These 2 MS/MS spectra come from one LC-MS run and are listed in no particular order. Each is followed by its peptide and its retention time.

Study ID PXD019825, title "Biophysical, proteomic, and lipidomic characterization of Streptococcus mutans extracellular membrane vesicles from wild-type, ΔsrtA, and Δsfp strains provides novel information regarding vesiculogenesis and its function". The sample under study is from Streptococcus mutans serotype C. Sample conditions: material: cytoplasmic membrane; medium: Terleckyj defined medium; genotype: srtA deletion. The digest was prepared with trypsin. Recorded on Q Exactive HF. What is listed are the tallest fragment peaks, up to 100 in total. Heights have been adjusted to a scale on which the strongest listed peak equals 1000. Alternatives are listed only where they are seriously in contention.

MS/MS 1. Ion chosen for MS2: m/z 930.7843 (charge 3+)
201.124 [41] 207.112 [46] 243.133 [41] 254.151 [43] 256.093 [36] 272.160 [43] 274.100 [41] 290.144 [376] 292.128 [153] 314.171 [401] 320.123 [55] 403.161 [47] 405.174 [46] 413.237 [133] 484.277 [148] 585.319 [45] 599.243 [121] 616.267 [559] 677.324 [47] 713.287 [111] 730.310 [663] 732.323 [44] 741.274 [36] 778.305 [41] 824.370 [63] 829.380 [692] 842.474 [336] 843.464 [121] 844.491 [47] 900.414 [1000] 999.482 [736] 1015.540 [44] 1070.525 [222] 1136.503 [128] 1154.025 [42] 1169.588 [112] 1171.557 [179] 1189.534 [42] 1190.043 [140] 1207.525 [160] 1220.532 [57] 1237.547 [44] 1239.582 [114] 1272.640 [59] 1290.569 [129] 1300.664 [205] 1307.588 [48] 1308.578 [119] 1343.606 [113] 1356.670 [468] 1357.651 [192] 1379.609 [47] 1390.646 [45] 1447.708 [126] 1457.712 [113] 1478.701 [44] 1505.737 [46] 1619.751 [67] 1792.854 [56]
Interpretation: ALEVATTRPETMFGDTAVAVNPNDDR
Estimated confidence: 99%
Ion assignments: 290.144: y2 | 405.174: y3 | 616.267: y5 | 730.310: y6 | 829.380: y7 | 900.414: y8 | 999.482: y9 | 1070.525: y10 | 1171.557: y11 | 1343.606: y13 | 1154.025: y21 2+ | 1189.534: y22 2+ | 314.171: b3 | 413.237: b4 | 484.277: b5 | 585.319: b6 | 842.474: b8 | 1300.664: b12 | 1447.708: b13 | 1619.751: b15 | 599.243: y5-NH3 | 713.287: y6-NH3 | 243.133: internal LE | 254.151: internal VAT-H2O | 256.093: internal GDT-H2O | 272.160: internal VAT | 274.100: internal GDT | 320.123: internal FGD
RT (min): 76.5

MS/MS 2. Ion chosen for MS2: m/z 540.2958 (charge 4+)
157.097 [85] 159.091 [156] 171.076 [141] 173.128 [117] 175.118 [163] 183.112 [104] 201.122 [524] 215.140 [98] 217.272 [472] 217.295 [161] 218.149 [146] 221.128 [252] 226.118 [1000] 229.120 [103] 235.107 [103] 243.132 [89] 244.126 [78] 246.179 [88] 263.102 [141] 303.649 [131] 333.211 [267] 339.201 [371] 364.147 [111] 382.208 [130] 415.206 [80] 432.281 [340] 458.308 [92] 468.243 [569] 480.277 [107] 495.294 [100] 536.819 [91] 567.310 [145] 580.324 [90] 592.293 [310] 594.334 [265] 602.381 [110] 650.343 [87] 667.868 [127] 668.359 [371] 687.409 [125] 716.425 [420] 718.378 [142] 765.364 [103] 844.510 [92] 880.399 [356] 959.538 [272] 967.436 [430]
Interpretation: GVPQIEVTFDIDKNGIVSVK
Estimated confidence: 90%
Ion assignments: 246.179: y2 | 333.211: y3 | 432.281: y4 | 602.381: y6 | 716.425: y7 | 844.510: y8 | 959.538: y9 | 480.277: y9 2+ | 536.819: y10 2+ | 594.334: y11 2+ | 667.868: y12 2+ | 157.097: b2 | 382.208: b4 | 495.294: b5 | 339.201: internal PQI | 364.147: internal TFD | 468.243: internal PQIE | 567.310: internal PQIEV | 668.359: internal PQIEVT
RT (min): 95.3